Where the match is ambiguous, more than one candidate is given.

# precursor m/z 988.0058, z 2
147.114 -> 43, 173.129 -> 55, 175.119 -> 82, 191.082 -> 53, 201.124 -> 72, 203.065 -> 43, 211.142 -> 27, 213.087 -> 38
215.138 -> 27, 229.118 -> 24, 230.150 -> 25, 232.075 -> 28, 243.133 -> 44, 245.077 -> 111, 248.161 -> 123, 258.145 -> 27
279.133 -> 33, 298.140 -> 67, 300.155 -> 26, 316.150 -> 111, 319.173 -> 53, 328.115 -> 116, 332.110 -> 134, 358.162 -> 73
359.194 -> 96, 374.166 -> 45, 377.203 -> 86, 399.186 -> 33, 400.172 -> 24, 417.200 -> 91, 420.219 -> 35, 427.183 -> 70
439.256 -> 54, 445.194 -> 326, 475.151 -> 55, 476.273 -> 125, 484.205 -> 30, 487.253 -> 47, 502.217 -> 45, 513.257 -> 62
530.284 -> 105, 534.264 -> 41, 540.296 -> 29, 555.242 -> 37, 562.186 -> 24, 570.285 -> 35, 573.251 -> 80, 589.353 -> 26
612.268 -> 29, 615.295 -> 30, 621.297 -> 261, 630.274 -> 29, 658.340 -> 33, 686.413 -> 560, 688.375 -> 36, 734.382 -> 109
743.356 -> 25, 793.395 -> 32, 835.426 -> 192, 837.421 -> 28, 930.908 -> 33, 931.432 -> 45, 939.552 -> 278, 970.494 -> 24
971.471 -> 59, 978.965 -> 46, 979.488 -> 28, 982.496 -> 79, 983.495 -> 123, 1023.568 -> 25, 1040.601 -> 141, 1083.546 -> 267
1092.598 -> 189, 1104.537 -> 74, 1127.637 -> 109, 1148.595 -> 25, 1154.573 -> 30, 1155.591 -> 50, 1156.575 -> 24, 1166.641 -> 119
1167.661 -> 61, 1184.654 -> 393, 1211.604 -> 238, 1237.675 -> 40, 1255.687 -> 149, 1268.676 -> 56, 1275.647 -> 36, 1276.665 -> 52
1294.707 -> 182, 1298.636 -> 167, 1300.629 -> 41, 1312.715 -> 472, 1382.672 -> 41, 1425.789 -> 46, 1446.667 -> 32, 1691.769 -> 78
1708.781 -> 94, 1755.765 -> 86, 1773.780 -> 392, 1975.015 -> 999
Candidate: LSDELGAGSM(+57.02)TGLPIVETK
Reliability: 40%
Alternatives: LSDE(+57.02)LGAGSMTGLPIVETK, probability 5%; something else, probability 55%
These differ only in where the modification sits.
Peak identities, assuming the first:
y1+: 147.114
a2+: 173.129
b2+: 201.124
y2-H2O+: 230.150
y2+: 248.161
b3-H2O+: 298.140
internal-ELG: 300.155
b3+: 316.150
internal-SDE: 332.110
internal-DEL: 358.162
y3-H2O+: 359.194
y3+: 377.203
a4+: 417.200
b4-H2O+: 427.183
internal-PIVE: 439.256
b4+: 445.194
y4+: 476.273
y5+: 589.353
b6+: 615.295
y6+: 686.413
b8+: 743.356
y9-H2O+: 939.552
precursor-NH3++: 979.488
precursor+: 1975.015

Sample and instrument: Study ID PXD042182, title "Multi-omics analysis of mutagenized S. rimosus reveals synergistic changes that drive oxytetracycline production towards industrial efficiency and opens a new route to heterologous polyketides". Sample species: Streptomyces rimosus subsp. rimosus. Conditions of this sample: material: cells. The protease used was trypsin. Measurements were performed with Q Exactive HF as the instrument. Fragments with a clear isotope pattern were recalculated as singly charged ions.